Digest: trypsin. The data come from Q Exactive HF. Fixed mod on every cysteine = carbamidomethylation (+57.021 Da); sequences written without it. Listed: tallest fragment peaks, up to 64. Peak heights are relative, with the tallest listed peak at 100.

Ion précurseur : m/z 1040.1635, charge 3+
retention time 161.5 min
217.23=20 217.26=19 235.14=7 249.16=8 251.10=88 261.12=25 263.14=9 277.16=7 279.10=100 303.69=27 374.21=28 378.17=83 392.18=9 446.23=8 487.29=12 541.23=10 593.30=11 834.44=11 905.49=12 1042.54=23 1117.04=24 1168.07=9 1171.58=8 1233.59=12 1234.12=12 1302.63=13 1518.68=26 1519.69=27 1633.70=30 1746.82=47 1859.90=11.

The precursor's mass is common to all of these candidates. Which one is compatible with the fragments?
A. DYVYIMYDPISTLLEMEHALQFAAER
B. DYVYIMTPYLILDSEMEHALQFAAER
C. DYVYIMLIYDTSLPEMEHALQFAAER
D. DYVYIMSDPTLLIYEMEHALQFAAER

B - DYVYIMTPYLILDSEMEHALQFAAER. Matched b and y ions stand at 10 for A, 15 for B, 10 for C and 10 for D.

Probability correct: 99%
Fragment assignments: b2 = 279.10; a2 = 251.10; b3 = 378.17; y15 = 1746.82; y14 = 1633.70; int PYL = 374.21; y13 isotope = 1519.69; y13 = 1518.68; int PY = 261.12; y19++ = 1117.04; y9 = 1042.54; y11 = 1302.63; y8 = 905.49; int PYLI = 487.29; y7 = 834.44; y5 = 593.30; y16 = 1859.90; b4 = 541.23; int YV = 263.14; y10 = 1171.58; y4 = 446.23; int YI-CO = 249.16; int YI = 277.16; int YV-CO = 235.14